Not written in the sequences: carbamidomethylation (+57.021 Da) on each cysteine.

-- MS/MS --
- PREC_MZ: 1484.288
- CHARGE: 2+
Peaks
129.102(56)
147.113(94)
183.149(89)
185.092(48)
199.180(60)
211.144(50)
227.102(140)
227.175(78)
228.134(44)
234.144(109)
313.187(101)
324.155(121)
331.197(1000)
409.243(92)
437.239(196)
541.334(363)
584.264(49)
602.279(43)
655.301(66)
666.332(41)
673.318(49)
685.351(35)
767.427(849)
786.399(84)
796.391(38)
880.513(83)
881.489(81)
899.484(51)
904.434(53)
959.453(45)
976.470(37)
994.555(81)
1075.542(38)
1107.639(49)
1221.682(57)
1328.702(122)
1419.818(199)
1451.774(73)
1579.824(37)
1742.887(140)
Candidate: LLATGSGEGIVNIYQTENLNIPEPIPSK (secure, 99%)
Mods: none; Calculated mass: 2966.5601 Da; Backbone bonds with an ion: 15 of 27; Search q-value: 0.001; From protein: SFRICE_035503 (SFRICE_035503, A0A2H1X1J5); Species: Spodoptera frugiperda; Observed mass: 2966.561 Da; Order not fixed by the main ion series: A3-G9, V11-I13, T16-E17, P22-E23, P24-I25
Fragment annotation: y(1)-18 (129.102) | y(1) (147.113) | internal IP-28 (183.149) | internal PS (185.092) | a(2) (199.180) | internal IP (211.144) | internal PE (227.102) | b(2) (227.175) | internal NI (228.134) | y(2) (234.144) | y(3)-18 (313.187) | internal PEP (324.155) | y(3) (331.197) | internal IPEP (437.239) | y(5) (541.334) | y(7) (767.427) | b(9) (786.399) | y(8) (880.513) | b(10) (899.484) | y(9) (994.555) | y(10) (1107.639) | y(11) (1221.682) | y(13) (1451.774) | y(14) (1579.824) | y(15) (1742.887)

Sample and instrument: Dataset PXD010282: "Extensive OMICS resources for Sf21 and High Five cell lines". The study's record names Spodoptera frugiperda and Trichoplusia ni. Experimental condition: strain: Sf21; material: cells; extract: tryptic peptides, high pH reversed-phase prefractionated; method: MaxQuant Andromeda peak list, HCD FTMS. Protease: trypsin. These are deconvoluted peaks, so an ion of higher charge, the precursor included, can appear at its 1+ m/z.